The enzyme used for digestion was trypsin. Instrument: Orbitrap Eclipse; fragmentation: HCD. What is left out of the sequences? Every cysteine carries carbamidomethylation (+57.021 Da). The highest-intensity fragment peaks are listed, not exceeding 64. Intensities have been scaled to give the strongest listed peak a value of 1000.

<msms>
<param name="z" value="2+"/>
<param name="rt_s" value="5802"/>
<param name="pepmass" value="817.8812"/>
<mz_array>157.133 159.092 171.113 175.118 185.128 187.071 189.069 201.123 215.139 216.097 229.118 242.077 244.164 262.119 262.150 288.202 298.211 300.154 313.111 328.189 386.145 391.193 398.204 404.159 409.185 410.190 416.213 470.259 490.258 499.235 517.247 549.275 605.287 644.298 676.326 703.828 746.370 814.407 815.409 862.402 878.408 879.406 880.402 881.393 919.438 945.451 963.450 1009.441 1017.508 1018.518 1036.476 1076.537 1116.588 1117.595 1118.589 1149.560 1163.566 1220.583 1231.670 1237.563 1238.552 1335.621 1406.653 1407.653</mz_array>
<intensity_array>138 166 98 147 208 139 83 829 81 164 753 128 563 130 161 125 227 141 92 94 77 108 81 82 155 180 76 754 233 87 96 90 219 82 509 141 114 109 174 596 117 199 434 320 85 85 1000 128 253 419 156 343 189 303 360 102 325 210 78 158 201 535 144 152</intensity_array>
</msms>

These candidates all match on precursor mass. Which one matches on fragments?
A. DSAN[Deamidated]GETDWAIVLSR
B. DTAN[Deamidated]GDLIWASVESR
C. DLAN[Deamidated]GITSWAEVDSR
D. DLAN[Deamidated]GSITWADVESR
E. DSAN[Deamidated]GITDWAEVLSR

The answer is DLAN[Deamidated]GSITWADVESR, option D. How many b and y ions match? 2 for A, 4 for B, 12 for C, 16 for D and 3 for E.

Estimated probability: 99%
Labelled peaks: y1 = 175.118 | y2 = 262.150 | y3 = 391.193 | y4 = 490.258 | y5 = 605.287 | y6 = 676.326 | y7 = 862.402 | y8 = 963.450 | y9 = 1076.537 | y10 = 1163.566 | y11 = 1220.583 | y12 = 1335.621 | y13 = 1406.653 | y13 2+ = 703.828 | b2 = 229.118 | b3 = 300.154 | a2 = 201.123 | internal-LA-CO = 157.133 | internal-LA = 185.128 | internal-AN[Deamidated] = 187.071 | internal-IT = 215.139 | W immonium = 159.092 | y13 isotope = 1407.653